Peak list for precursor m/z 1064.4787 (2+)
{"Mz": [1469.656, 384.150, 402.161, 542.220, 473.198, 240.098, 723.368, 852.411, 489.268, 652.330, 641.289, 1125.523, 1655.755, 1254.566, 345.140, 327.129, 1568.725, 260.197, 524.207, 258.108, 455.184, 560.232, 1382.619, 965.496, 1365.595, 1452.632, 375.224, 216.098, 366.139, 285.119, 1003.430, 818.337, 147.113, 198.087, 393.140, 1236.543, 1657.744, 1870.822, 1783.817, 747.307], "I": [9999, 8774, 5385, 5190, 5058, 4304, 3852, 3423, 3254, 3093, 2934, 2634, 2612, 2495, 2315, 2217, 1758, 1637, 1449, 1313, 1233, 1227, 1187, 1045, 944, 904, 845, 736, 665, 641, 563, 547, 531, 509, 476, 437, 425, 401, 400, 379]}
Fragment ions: y1 +K 147.113; y2 +L 260.197; y3 +D 375.224; y4 +N 489.268; y5 +Y 652.330; y6 +A 723.368; y7 +E 852.411; y8 +I 965.496; y9 +C[Carbamidomethyl] 1125.523; y10 +E 1254.566; y11 +Q 1382.619; y12 +S 1469.656; y13 +V 1568.725; y14 +S 1655.755; y16 +GA 1783.817; b2 +[Acetyl]-SQ 258.108; b3 +S 345.140; b4 +G 402.161; b5 +A 473.198; b6 +S 560.232; b10 1003.430; y11-NH3 1365.595; y12-NH3 1452.632; b2-H2O 240.098; b3-H2O 327.129; b4-H2O 384.150; b5-H2O 455.184; b6-H2O 542.220; b7-H2O 641.289; internal QS-H2O 198.087; internal QS 216.098; internal YND 393.140
Peptide call: [Acetyl]-SQSGASVSQEC[Carbamidomethyl]IEAYNDLK
Match confidence: 0.99
Lower-ranked matches: none found
Modified residues: acetylation on the N-terminus and carbamidomethylation on C11; Elemental formula: C87H138N24O36S; Backbone bonds with an ion: 17 of 18; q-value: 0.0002; Precursor neutral mass: 2126.943 Da; Order not shown by the fragments: S1-Q2

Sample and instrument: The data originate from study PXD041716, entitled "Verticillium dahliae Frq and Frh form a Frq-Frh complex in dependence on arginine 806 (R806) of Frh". Taxonomy: Verticillium dahliae JR2. Sample details: strain: JR2; material: mycelium; medium: simulated xylem medium; time: 2 days; extract: GFP pull-down eluate. The digesting enzyme was trypsin. Acquisition instrument: Q Exactive HF. The peak lists were processed by MaxQuant, which moves fragments of known charge to their 1+ m/z.